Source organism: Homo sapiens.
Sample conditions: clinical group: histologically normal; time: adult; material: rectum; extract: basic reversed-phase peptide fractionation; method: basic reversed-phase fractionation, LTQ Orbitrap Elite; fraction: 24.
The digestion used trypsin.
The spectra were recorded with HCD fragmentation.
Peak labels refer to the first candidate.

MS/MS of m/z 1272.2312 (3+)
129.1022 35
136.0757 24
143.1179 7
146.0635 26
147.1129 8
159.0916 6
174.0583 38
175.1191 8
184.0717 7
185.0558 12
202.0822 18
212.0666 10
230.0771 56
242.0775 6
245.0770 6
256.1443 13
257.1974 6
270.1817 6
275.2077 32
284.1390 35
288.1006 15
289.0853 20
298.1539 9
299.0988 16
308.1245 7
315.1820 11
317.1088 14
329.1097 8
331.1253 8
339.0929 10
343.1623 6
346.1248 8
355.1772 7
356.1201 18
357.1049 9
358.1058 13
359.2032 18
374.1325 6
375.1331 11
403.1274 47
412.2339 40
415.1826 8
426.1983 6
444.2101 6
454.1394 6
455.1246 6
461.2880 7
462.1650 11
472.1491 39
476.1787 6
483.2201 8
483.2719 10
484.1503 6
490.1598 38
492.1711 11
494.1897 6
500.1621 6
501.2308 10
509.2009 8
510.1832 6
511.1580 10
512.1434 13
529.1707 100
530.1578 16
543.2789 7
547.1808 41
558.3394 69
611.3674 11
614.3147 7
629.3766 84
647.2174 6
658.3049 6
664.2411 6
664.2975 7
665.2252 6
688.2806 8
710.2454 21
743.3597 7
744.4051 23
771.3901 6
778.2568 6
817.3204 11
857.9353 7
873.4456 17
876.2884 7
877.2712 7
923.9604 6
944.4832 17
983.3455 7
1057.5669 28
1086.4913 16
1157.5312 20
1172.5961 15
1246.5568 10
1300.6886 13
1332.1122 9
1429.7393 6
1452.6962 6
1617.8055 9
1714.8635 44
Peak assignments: y1 (147.1129), y2 (275.2077), y3 (461.2880), y4 (558.3394), y5 (629.3766), y6 (744.4051), y7 (873.4456), y8 (944.4832), y9 (1057.5669), y10 (1172.5961), y11 (1300.6886), y12 (1429.7393), y14 (1617.8055), y15 (1714.8635), y15^2+ (857.9353), y22^2+ (1246.5568), b9 (983.3455), y1-18 (129.1022), y2-18 (257.1974), internal SGY (308.1245), internal SDAG (331.1253), internal GLGD (343.1623), internal DET (346.1248), internal APW (355.1772), internal PWK (412.2339), internal LGDE (415.1826), internal APWK (483.2719), internal PSTEK (543.2789), internal PSTEKD (658.3049), imm Y (136.0757), imm W (159.0916)
Potential peptides:
1) (+43.01)-MNNSGYSDAGLGLGDETDEMPSTEKDLAEDAPWKK (confident)
Formula: C159H244N42O63S2 | Mass error: +2.5 ppm | Explained intensity: 36% | Bond coverage: 16 of 34 | From protein: Filamin-C (FLNC, Q14315) | Precursor neutral mass: 3813.672 Da | Order not fixed by the main ion series: M1-A9, G10-L13, G14-M20, S22-T23